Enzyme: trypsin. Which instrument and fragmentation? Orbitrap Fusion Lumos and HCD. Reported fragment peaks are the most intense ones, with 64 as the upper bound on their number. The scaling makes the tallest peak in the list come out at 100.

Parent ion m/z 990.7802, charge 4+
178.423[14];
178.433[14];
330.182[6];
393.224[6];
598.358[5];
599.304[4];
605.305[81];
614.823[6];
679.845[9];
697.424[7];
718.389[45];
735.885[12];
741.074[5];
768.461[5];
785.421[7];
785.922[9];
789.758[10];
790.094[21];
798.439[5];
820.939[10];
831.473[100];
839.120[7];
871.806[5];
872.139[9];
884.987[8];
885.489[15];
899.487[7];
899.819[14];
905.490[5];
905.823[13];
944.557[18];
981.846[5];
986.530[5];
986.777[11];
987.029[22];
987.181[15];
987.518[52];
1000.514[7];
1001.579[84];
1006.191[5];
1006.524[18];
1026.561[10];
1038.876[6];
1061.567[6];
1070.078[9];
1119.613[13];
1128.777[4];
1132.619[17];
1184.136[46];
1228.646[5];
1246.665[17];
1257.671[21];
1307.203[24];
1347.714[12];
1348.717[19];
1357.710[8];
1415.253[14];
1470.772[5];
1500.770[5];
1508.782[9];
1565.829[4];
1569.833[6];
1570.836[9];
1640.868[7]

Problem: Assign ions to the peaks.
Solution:
mz,ion
393.224,y3 +FAR
605.305,y5 +PD
718.389,y6 +I
831.473,y7 +I
944.557,y8 +I
1001.579,y9 +G
1132.619,y10 +M
1246.665,y11 +N
1347.714,y12 +T
598.358,b6
697.424,b7 +V
768.461,b8 +A
1228.646,b12
614.823,b12^2+
1470.772,b14 +EL
735.885,b14^2+
1569.833,b15 +V
785.421,b15^2+
1640.868,b16 +A
820.939,b16^2+
884.987,b17^2+ +K
1026.561,b20^2+ +PSV
1070.078,b21^2+ +S
1119.613,b22^2+ +V
1184.136,b23^2+ +E
789.758,b23^3+
1257.671,b24^2+ +F
1307.203,b25^2+ +V
871.806,b25^3+
905.490,b26^3+ +T
987.181,b28^3+ +NM
1508.782,b29^2+ +G
1006.191,b29^3+
1061.567,b21-17^2+
1348.717,b26-18^2+
986.530,parent-17^4+
599.304,int(PSVSVE)
785.922,b15^2+ M+1
790.094,b23^3+ M+1
872.139,b25^3+ M+1
885.489,b17^2+ M+1
905.823,b26^3+ M+1
986.777,parent-17^4+ M+1
987.029,parent-17^4+ M+2
987.518,b28^3+ M+1
1570.836,b15 M+1

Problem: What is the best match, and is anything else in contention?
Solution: AGVKLEVANM[+15.9949]QAELVAKPSVSVEFVTNMGIIIPDFAR
Confidence: 0.99

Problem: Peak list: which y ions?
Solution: y3, y5, y6, y7, y8, y9, y10, y11 and y12.